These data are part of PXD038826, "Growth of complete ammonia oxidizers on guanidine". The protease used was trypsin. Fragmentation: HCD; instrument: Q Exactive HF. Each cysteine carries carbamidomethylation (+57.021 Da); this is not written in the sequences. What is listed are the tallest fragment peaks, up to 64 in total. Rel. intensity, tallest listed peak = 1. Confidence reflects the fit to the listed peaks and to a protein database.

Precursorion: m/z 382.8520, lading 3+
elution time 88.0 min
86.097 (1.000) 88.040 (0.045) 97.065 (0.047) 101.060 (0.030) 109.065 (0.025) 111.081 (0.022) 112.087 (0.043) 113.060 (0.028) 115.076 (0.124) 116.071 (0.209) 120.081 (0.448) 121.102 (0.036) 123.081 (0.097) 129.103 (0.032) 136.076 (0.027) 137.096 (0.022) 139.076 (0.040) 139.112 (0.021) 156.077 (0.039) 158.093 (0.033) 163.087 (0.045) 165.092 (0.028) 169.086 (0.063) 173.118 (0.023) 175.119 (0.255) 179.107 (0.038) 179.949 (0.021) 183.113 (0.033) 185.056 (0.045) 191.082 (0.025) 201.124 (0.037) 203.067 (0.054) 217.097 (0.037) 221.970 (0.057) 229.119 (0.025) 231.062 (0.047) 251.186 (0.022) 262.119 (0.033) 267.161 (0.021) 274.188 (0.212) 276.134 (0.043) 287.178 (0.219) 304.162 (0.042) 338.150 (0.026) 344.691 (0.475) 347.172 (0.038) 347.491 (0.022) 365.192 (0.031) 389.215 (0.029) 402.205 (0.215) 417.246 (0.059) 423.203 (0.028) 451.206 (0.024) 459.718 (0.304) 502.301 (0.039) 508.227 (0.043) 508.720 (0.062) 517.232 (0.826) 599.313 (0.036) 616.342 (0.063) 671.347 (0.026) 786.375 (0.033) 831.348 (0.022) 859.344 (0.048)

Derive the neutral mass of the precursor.
1145.534 Da, where the mass equals 3 times (m/z − 1.00728).

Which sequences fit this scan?
IDDDDRIER 99%

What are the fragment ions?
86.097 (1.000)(L/I immonium) 88.040 (0.045)(D immonium) 97.065 (0.047)(unknown) 101.060 (0.030)(unknown) 109.065 (0.025)(unknown) 111.081 (0.022)(unknown) 112.087 (0.043)(R-NH3 immonium) 113.060 (0.028)(unknown) 115.076 (0.124)(unknown) 116.071 (0.209)(unknown) 120.081 (0.448)(unknown) 121.102 (0.036)(unknown) 123.081 (0.097)(unknown) 129.103 (0.032)(unknown) 136.076 (0.027)(unknown) 137.096 (0.022)(unknown) 139.076 (0.040)(unknown) 139.112 (0.021)(unknown) 156.077 (0.039)(unknown) 158.093 (0.033)(y_1-NH3) 163.087 (0.045)(unknown) 165.092 (0.028)(unknown) 169.086 (0.063)(unknown) 173.118 (0.023)(unknown) 175.119 (0.255)(y_1) 179.107 (0.038)(unknown) 179.949 (0.021)(unknown) 183.113 (0.033)(unknown) 185.056 (0.045)(unknown) 191.082 (0.025)(unknown) 201.124 (0.037)(a_2) 203.067 (0.054)(internal-DD-CO) 217.097 (0.037)(unknown) 221.970 (0.057)(unknown) 229.119 (0.025)(b_2) 231.062 (0.047)(internal-DD) 251.186 (0.022)(unknown) 262.119 (0.033)(unknown) 267.161 (0.021)(unknown) 274.188 (0.212)(unknown) 276.134 (0.043)(unknown) 287.178 (0.219)(y_4²⁺) 304.162 (0.042)(y_2) 338.150 (0.026)(unknown) 344.691 (0.475)(y_5²⁺) 347.172 (0.038)(unknown) 347.491 (0.022)(unknown) 365.192 (0.031)(unknown) 389.215 (0.029)(unknown) 402.205 (0.215)(y_6²⁺) 417.246 (0.059)(y_3) 423.203 (0.028)(unknown) 451.206 (0.024)(y_7-NH3²⁺) 459.718 (0.304)(y_7²⁺) 502.301 (0.039)(unknown) 508.227 (0.043)(y_8-H2O²⁺) 508.720 (0.062)(y_8-NH3²⁺) 517.232 (0.826)(y_8²⁺) 599.313 (0.036)(unknown) 616.342 (0.063)(unknown) 671.347 (0.026)(y_5-NH3) 786.375 (0.033)(y_6-NH3) 831.348 (0.022)(unknown) 859.344 (0.048)(unknown)

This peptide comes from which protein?
Uncharacterized protein (NITINOP_2213, A0A0S4KRT9), residues 20 to 28.